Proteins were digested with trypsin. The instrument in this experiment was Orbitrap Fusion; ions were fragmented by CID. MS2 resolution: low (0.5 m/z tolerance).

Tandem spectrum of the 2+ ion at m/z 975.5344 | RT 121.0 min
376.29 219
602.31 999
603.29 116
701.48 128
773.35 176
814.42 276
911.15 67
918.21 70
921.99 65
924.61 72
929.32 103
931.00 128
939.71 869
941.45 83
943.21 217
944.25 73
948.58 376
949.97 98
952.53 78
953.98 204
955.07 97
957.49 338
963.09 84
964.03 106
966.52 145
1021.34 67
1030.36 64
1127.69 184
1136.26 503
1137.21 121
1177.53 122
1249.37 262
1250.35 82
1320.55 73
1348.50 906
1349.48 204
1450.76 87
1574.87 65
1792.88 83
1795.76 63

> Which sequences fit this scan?
[TMT6plex]-GNVSGEFTDLVPEK[TMT6plex] - 99%

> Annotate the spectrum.
y3 602.31
b11 1348.50
b9 1136.26
y5 814.42
b10 1249.37
y1 376.29
b11 iso1 1349.48
b6 773.35
precursor-H2O(2+) 966.52
y4 701.48
y8 1177.53
b9 iso1 1137.21
y3 iso1 603.29
y6 929.32
y11 1450.76
b10 iso1 1250.35
a11 1320.55
b8 1021.34
b13 1574.87
y7 1030.36

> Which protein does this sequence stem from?
Activator of 90 kDa heat shock protein ATPase homolog 1 (AHSA1, O95433), residues 255 to 268.

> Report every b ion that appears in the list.
b6, b8, b9, b10, b11 and b13.

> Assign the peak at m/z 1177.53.
Assignment for m/z 1177.53: y8, i.e. the last 8 residues (FTDLVPEK), charge 1+.